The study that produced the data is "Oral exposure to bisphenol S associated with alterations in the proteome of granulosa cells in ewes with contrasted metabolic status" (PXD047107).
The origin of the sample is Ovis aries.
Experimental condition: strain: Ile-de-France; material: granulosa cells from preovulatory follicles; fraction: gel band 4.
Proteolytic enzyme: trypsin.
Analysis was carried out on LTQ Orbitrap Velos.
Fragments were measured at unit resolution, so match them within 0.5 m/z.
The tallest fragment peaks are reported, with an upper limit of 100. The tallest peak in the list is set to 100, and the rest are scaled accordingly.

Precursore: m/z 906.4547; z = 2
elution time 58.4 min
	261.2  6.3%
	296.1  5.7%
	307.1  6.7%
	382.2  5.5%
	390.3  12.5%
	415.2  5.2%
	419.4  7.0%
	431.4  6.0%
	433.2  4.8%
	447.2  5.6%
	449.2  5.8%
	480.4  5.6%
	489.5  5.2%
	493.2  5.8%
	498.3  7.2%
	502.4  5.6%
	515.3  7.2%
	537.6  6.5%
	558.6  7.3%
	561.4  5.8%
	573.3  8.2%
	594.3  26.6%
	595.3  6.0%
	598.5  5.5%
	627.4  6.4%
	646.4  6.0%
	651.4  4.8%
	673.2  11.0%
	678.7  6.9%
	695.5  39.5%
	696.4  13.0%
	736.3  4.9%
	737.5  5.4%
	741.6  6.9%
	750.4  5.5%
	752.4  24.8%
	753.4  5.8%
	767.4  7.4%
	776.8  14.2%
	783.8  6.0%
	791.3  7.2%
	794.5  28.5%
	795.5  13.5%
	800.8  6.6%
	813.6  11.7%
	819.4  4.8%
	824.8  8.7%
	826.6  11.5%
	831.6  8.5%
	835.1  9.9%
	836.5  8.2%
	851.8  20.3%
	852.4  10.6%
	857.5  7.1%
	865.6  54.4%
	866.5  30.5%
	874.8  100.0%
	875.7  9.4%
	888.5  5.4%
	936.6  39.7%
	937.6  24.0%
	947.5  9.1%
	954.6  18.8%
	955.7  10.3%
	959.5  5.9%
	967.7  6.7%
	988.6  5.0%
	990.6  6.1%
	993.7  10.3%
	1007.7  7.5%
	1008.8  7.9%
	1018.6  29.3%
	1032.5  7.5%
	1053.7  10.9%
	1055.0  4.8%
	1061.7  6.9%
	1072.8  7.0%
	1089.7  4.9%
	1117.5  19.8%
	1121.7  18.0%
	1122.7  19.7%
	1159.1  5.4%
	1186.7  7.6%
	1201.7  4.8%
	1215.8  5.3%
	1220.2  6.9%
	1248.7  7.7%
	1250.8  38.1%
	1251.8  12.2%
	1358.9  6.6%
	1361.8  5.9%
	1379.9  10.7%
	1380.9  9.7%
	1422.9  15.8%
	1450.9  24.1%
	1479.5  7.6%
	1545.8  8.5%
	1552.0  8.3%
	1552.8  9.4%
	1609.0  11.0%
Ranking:
1) M(ox)LTAEEK(cam)AAVTGFWGK, 0.75
Assigned peaks:
m/z 390.3: y3
m/z 594.3: y5
m/z 695.5: y6
m/z 794.5: y7
m/z 865.6: y8
m/z 936.6: y9
m/z 1121.7: y10
m/z 561.4: y10++
m/z 1250.8: y11
m/z 1379.9: y12
m/z 1450.9: y13
m/z 1552.0: y14
m/z 776.8: y14++
m/z 261.2: b2
m/z 947.5: b8
m/z 1018.6: b9
m/z 1117.5: b10
m/z 1422.9: b13
m/z 1609.0: b14
m/z 1361.8: y12-H2O
m/z 673.2: b6-H2O
m/z 1201.7: b11-NH3
m/z 990.6: a9
m/z 1089.7: a10
m/z 595.3: y5 13C
m/z 696.4: y6 13C
m/z 795.5: y7 13C
m/z 866.5: y8 13C
m/z 937.6: y9 13C
m/z 1251.8: y11 13C
m/z 1380.9: y12 13C
m/z 1552.8: y14 13C